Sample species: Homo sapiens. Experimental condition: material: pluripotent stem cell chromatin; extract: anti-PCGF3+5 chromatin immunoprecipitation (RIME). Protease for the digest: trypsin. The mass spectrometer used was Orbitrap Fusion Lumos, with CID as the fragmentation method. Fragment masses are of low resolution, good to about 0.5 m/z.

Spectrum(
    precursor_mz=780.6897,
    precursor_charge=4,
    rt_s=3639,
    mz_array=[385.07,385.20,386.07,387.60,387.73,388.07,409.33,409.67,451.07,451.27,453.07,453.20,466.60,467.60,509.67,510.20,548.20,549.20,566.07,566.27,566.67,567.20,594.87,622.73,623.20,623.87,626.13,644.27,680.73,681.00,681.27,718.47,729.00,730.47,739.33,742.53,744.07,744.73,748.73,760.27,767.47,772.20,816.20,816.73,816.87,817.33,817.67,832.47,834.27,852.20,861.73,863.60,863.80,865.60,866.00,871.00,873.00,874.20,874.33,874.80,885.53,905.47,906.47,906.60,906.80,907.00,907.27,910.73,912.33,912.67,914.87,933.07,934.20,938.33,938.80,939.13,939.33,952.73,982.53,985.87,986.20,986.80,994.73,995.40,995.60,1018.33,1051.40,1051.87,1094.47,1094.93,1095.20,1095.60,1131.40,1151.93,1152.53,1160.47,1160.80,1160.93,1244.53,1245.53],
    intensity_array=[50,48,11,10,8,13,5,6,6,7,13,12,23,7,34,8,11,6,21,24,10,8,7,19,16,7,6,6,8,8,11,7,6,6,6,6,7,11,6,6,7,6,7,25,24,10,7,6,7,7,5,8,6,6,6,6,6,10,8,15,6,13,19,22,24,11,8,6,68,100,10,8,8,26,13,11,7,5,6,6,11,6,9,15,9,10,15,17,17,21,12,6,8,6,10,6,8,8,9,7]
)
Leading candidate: (tmtpro)-AGVK(glut)MILIQDGSQNTNVDK(tmtpro)PLR (confidence 85%)
Modifications: a TMTpro tag on the N-terminus, glutarylation on K4 and a TMTpro tag on K19
Molecular formula: C123[13C]14H233N33[15N]4O42S
Monoisotopic mass: 3118.7306 Da
Matched intensity: 29%
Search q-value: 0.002
Protein: Far upstream element-binding protein 2 (KHSRP, Q92945)
Residues: 263-284
Taxon: Homo sapiens
Measured neutral mass: 3118.730 Da
Order not shown by the fragments: A1-K4, D10-V17, P20-R22
Explained peaks:
- b19^3, 912.67
- y3, 385.07
- b6^2, 509.67
- b7^2, 566.27
- y12^2 or b12^2, 816.87
- b17^2, 1094.93
- y16^2, 1051.87
- y13^2, 874.80
- y15^2, 995.40
- b4^2, 388.07
- y14^2, 938.80
- b5, 905.47
- b5^2, 453.20
- b18^2, 1152.53